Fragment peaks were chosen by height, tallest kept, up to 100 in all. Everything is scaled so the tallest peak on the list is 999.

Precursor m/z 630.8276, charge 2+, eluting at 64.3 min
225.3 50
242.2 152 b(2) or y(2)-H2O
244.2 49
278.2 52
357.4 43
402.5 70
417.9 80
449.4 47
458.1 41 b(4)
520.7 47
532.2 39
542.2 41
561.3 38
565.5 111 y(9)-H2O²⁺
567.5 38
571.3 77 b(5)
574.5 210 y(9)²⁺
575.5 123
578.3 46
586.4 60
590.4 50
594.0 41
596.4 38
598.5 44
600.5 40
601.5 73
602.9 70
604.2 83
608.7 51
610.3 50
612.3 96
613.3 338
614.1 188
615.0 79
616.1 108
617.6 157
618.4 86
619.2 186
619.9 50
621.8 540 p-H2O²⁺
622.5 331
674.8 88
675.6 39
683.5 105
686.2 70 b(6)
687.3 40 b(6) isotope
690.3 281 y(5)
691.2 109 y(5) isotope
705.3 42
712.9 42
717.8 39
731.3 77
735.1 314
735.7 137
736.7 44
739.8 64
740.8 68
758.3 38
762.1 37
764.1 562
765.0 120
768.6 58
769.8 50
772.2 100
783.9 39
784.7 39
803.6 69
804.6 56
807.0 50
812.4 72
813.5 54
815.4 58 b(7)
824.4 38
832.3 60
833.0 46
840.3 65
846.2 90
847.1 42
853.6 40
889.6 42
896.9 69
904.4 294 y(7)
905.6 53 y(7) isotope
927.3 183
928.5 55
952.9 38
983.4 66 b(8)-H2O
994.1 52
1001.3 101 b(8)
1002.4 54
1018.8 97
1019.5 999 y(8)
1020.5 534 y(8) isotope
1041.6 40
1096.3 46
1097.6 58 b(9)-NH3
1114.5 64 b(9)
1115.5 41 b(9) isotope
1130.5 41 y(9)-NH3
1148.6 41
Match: IQDTIDEWLK, near certain
Molecular formula: C57H89N13O19; Precursor error: +0.7 ppm; Explained intensity: 38%; Bond coverage: 9 of 9; Order not shown by the fragments: none

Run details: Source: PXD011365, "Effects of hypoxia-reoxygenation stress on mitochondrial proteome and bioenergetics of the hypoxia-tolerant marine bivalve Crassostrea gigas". Source organism: Magallana gigas. Recorded for this sample: material: gill mitochondria. Digestion: trypsin. MS/MS fragmentation: CID. The fragment scans are low resolution (about ±0.5 m/z).